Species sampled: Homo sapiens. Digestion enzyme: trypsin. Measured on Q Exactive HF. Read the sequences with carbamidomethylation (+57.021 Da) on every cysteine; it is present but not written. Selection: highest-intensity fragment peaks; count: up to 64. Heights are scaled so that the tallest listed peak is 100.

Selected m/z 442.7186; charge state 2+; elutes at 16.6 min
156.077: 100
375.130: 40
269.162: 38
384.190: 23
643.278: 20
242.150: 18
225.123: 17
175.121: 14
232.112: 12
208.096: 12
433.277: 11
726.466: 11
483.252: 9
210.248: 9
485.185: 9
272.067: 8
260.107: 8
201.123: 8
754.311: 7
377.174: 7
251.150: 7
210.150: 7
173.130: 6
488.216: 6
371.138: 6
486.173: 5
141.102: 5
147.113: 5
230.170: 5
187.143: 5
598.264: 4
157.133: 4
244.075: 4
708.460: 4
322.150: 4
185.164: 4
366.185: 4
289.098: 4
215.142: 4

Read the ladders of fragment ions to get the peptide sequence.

Precursor at m/z 442.7186 and 2+, hence neutral mass 883.423 Da.

y ladder from the C-terminus, baseline water + proton = 19.018:
y1 156.077: +137.059 = H
y2 269.162: +113.085 = L/I
y3 384.190: +115.028 = D
y4 483.252: +99.062 = V
y5 643.278: +160.026 = C(+57.02)
Difference between MH+ and the last y ion: 241.15 = a gap that may be L/I + Q (this step gives no order)

Combined: (241.15 Da)CVDLH. These steps give only the mass of each gap. Any L could be I.

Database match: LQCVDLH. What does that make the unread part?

The gap of 241.15 is LQ, calculated 241.143.
The whole peptide comes to 883.422 Da, against 883.423 measured.

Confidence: 98%
Ion assignments:
  156.077 y1+
  225.123 b2-NH3+
  232.112 internal-CV-CO
  242.150 b2+
  251.150 y2-H2O+
  260.107 internal-CV
  269.162 y2+
  289.098 internal-QC
  322.150 y5++
  377.174 y6-H2O++
  384.190 y3+
  483.252 y4+
  488.216 internal-CVDL
  598.264 b5-H2O+
  643.278 y5+
  754.311 y6-NH3+